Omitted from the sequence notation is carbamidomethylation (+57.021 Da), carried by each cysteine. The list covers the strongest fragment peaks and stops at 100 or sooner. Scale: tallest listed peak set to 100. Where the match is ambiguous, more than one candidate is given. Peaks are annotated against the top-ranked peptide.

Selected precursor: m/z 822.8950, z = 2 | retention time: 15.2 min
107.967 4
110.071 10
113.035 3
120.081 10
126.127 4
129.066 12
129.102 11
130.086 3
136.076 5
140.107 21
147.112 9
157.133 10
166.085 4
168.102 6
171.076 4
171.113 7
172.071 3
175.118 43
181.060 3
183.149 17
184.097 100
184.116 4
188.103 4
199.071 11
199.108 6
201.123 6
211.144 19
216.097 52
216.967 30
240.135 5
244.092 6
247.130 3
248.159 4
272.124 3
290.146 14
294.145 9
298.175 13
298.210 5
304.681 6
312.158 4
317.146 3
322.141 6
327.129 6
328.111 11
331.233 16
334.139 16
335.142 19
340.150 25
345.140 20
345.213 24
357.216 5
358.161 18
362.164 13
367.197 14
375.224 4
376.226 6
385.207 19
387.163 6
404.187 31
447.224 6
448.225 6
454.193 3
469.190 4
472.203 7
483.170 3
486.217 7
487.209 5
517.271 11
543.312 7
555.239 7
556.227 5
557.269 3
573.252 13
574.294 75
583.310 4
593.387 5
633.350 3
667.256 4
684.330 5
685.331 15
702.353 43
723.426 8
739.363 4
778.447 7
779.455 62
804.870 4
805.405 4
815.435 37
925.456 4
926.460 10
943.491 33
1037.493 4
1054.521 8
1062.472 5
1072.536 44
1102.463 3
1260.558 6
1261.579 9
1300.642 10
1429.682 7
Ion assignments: 175.118 is y1, 290.146 is y2, 404.187 is y3, 517.271 is y4, 574.294 is y5, 702.353 is y6, 815.435 is y7, 943.491 is y8, 1072.536 is y9, 1300.642 is y10, 1429.682 is y11, 216.097 is b2, 345.140 is b3, 573.252 is b4, 387.163 is y3-NH3, 557.269 is y5-NH3, 685.331 is y6-NH3, 926.460 is y8-NH3, 1054.521 is y9-H2O, 199.071 is b2-NH3, 327.129 is b3-H2O, 328.111 is b3-NH3, 555.239 is b4-H2O, 556.227 is b4-NH3, 188.103 is a2, 317.146 is a3, 171.113 is internal GL, 244.092 is internal NE, 340.150 is internal EK(succ)-H2O, 358.161 is internal EK(succ), 454.193 is internal NEK(succ)-H2O, 472.203 is internal NEK(succ), 486.217 is internal K(succ)EQ
Proposed peptide: TNEK(succ)EQLQGLNDR, probability 99%
Mods: succinylation on K4 | Chemical formula: C66H109N21O28 | Calculated mass: 1643.7751 Da | Mass error: +0.2 ppm | Intensity explained: 47% | Bonds covered: 11 of 12 | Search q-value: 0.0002 | Source protein: Alpha-internexin (Ina, P46660) | Protein positions: 92-104 | Residues whose order the peaks leave open: T1-N2

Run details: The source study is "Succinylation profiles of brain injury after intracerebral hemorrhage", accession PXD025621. In terms of species, the sample is from Mus musculus. Sample details: strain: C57BL/6; material: brain tissue; treatment: sham (saline injection); time: 3 days after surgery; extract: succinyllysine-enriched peptides. Proteins were proteolysed with trypsin. The peptide ions were fragmented by HCD; the mass spectrometer was Q Exactive HF.